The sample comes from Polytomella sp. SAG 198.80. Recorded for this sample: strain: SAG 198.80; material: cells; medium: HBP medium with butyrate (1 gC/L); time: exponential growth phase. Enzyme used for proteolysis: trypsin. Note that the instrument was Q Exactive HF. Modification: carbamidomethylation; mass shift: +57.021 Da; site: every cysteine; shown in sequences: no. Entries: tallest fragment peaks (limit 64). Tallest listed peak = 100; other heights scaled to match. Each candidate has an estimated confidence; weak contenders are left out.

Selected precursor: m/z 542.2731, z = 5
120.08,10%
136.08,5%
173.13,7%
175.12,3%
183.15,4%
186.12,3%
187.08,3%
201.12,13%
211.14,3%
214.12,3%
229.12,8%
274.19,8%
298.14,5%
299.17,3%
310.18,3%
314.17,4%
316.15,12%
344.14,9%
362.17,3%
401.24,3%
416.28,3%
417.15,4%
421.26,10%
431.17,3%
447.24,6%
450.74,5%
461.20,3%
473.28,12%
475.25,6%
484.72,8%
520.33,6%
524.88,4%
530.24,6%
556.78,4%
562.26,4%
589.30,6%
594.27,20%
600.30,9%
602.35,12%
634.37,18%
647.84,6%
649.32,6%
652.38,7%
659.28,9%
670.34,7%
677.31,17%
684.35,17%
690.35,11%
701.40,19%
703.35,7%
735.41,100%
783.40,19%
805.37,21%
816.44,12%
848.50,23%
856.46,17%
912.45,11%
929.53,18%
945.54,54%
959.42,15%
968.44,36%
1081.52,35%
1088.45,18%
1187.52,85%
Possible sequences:
#1 VEDIHPFYADLLNVLYDKDHYK - 99%
PTMs: none
Molecular formula: C127H183N29O37
Monoisotopic mass: 2706.3330 Da
Precursor error: -1.4 ppm
Share of listed intensity explained: 35%
Bond coverage: 11 of 21
Neutral mass: 2706.329 Da
Peak labels:
120.08,10% <immonium F>
136.08,5% <immonium Y>
173.13,7% <n/a>
175.12,3% <n/a>
183.15,4% <n/a>
186.12,3% <n/a>
187.08,3% <n/a>
201.12,13% <a2>
211.14,3% <n/a>
214.12,3% <n/a>
229.12,8% <b2>
274.19,8% <n/a>
298.14,5% <n/a>
299.17,3% <n/a>
310.18,3% <y2>
314.17,4% <n/a>
316.15,12% <a3>
344.14,9% <b3>
362.17,3% <n/a>
401.24,3% <n/a>
416.28,3% <n/a>
417.15,4% <n/a>
421.26,10% <n/a>
431.17,3% <n/a>
447.24,6% <y3>
450.74,5% <n/a>
461.20,3% <n/a>
473.28,12% <n/a>
475.25,6% <n/a>
484.72,8% <y7^2+>
520.33,6% <n/a>
524.88,4% <n/a>
530.24,6% <n/a>
556.78,4% <n/a>
562.26,4% <y4>
589.30,6% <n/a>
594.27,20% <b10^2+>
600.30,9% <n/a>
602.35,12% <n/a>
634.37,18% <n/a>
647.84,6% <y10^2+>
649.32,6% <n/a>
652.38,7% <n/a>
659.28,9% <n/a>
670.34,7% <n/a>
677.31,17% <n/a>
684.35,17% <n/a>
690.35,11% <y5>
701.40,19% <n/a>
703.35,7% <n/a>
735.41,100% <n/a>
783.40,19% <n/a>
805.37,21% <y6>
816.44,12% <n/a>
848.50,23% <n/a>
856.46,17% <n/a>
912.45,11% <n/a>
929.53,18% <n/a>
945.54,54% <n/a>
959.42,15% <n/a>
968.44,36% <y7>
1081.52,35% <y8>
1088.45,18% <n/a>
1187.52,85% <b10>